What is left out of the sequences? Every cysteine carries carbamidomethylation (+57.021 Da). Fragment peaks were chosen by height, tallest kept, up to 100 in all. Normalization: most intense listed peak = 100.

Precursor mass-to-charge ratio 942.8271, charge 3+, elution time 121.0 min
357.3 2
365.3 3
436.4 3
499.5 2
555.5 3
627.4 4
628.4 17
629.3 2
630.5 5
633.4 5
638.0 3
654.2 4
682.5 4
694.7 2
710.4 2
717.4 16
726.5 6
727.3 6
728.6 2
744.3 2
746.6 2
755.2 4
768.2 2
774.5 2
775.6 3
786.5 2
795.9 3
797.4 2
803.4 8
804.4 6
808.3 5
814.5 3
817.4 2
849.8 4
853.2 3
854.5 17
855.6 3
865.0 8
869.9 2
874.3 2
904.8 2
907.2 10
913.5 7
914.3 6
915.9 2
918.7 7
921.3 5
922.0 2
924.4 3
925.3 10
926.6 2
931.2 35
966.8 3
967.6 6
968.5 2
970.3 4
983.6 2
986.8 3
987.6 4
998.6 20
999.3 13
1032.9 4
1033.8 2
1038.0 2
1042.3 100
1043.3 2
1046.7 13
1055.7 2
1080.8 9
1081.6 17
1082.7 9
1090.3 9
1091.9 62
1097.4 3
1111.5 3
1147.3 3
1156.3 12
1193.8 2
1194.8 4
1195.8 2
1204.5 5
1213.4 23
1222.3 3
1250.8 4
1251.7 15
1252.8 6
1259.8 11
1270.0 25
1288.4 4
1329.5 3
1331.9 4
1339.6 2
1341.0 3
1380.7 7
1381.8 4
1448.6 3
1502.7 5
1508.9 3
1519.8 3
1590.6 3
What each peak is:
- 627.4: b5-H2O
- 628.4: b5-NH3
- 629.3: b5-NH3 isotope
- 630.5: y6
- 654.2: y12++
- 717.4: y7
- 726.5: b6-H2O
- 768.2: y14++
- 854.5: y8
- 855.6: y8 isotope
- 913.5: y16++
- 967.6: y9
- 968.5: y9 isotope
- 970.3: y17++
- 998.6: y18++
- 1042.3: y19++
- 1046.7: b18-H2O++
- 1055.7: b18++
- 1080.8: y10
- 1090.3: b19-H2O++
- 1091.9: y20++
- 1111.5: b10-H2O
- 1156.3: y21++
- 1193.8: y11
- 1213.4: y22++
- 1259.8: b22-H2O++
- 1270.0: y23++
Best hit: QCLNEVSGLQYIDLLLIHSPLEGSK, 99%
Error: -1.4 ppm | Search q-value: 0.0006 | Stretches of unproven order: Q1-C2, Q10-Y11, I12-D13, P20-K25

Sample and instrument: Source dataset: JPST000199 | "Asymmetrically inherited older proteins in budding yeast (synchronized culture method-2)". Species: Saccharomyces cerevisiae. The study seeks yeast proteins whose older copies are preferentially retained by mother cells at division, which may contribute to replicative aging. Virgin G1 cells were grown through one synchronized cycle while newly synthesized proteins were labelled with stable-isotope amino acids; mother and daughter cells were then separated and their proteomes analysed in three datasets, each fractionated. Sample conditions: run type: fraction series; material: mother cells; time: one synchronized cell cycle from virgin G1 cells; fraction: 5. Cleaved with trypsin. These spectra were measured on LTQ Orbitrap. Expect fragment mass errors of up to 0.5 m/z.